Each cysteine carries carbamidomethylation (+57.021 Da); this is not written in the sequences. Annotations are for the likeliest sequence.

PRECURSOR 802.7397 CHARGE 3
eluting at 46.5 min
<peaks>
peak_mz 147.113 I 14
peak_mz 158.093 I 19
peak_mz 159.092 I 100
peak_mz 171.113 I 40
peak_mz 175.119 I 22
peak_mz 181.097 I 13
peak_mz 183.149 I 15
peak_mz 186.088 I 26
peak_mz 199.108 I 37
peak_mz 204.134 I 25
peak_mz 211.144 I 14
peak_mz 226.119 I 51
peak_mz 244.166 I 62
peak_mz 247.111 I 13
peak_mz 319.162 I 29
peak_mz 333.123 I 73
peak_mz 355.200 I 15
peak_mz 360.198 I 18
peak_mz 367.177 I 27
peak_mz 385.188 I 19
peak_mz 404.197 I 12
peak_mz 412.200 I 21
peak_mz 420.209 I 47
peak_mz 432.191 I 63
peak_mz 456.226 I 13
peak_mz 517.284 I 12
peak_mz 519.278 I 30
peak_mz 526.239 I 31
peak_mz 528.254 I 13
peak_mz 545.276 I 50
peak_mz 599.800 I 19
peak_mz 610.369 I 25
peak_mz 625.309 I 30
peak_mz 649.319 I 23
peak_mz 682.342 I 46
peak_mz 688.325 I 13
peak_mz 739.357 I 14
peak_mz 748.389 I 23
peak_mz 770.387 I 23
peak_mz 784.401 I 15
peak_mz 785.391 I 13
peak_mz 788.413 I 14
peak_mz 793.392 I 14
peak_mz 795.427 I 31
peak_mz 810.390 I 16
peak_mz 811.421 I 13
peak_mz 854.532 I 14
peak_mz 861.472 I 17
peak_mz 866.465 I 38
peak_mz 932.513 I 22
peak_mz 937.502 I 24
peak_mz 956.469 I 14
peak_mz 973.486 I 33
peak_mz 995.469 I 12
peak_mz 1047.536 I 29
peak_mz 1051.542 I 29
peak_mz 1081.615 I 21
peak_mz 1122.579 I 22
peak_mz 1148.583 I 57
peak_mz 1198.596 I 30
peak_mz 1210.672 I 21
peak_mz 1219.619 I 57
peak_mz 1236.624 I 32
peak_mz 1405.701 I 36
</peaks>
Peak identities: y1 at 147.113, a2 at 158.093, immonium W at 159.092, internal-LP-CO at 183.149, b2 at 186.088, y2 at 204.134, internal-LP at 211.144, internal-PQ at 226.119, internal-M(ox)V at 247.111, y3 at 319.162, b3 at 333.123, internal-M(ox)VL at 360.198, a4 at 404.197, internal-PQW at 412.200, y4 at 420.209, b4 at 432.191, a5 at 517.284, y5 at 519.278, internal-PQWN at 526.239, b5-NH3 at 528.254, b5 at 545.276, internal-PQWNV at 625.309, y6 at 682.342, internal-PQWNVN at 739.357, b7 at 770.387, y7 at 795.427, y8 at 866.465, y9 at 937.502, b8 at 956.469, y10 at 1051.542, y11 at 1122.579, b11-CH4SO at 1219.619, y12 at 1236.624
Sequences that fit:
1. NAM(ox)VLPQWNVNANAALYVTN(deam)GK as its M+1 isotope [90%]
Mods: oxidation on M3 and deamidation on N20 | Molecular formula: C106H165N29O33S | Share of listed intensity explained: 59% | Precursor neutral mass: 2405.197 Da (M+1 peak) | Order not shown by the fragments: N1-A2, P6-Q7, N9-V10

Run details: Sample source (organism): Arabidopsis thaliana. Recorded for this sample: strain: Columbia-0; material: germinating seeds; genotype: wild type; extract: total protein, chloroform/methanol precipitation, tryptic digest. Protease used: trypsin. Which instrument and fragmentation? Q Exactive HF and HCD.